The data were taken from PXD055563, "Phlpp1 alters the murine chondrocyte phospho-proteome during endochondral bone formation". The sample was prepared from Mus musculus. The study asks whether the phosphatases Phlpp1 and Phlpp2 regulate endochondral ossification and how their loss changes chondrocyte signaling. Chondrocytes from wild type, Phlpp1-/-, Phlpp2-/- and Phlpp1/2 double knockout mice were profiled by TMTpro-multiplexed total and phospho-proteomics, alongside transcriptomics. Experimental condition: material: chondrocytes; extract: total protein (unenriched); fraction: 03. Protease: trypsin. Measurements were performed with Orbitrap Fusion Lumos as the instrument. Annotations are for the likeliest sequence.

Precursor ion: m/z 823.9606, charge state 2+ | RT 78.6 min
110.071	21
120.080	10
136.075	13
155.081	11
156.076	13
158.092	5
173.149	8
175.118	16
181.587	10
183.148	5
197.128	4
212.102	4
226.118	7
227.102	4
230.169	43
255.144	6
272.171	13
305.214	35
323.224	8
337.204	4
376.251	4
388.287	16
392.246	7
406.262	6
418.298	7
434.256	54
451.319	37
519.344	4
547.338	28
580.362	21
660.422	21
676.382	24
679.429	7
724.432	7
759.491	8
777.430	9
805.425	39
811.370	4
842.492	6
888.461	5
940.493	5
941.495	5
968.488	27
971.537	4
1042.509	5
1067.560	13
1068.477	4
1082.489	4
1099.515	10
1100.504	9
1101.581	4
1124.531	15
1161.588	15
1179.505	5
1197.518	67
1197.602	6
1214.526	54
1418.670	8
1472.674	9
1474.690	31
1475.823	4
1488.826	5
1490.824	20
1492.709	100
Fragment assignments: 136.075 imm(Y); 305.214 intact tag; 406.262 a1+; 434.256 b1+; 451.319 y1+; 519.344 a2+; 547.338 b2+; 580.362 y2+; 676.382 b3+; 679.429 y3+; 777.430 a4+; 805.425 b4+; 842.492 y4+; 940.493 a5+; 941.495 a5+ isotope; 968.488 b5+; 971.537 y5+; 1067.560 b6+
Likeliest peptide: [TMTpro]-ELEEYVEK[TMTpro], confident
Mods: a TMTpro tag on the N-terminus and a TMTpro tag on K8 | Formula: C62[13C]14H121N11[15N]4O24 | Monoisotopic mass: 1645.9060 Da | Error: +0.4 ppm | Share of listed intensity explained: 34% | Bond coverage: 7 of 7 | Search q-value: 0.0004 | Protein: Cleavage and polyadenylation specificity factor subunit 2 (Cpsf2, O35218) | Observed mass: 1645.907 Da | Residues the ladder does not order: none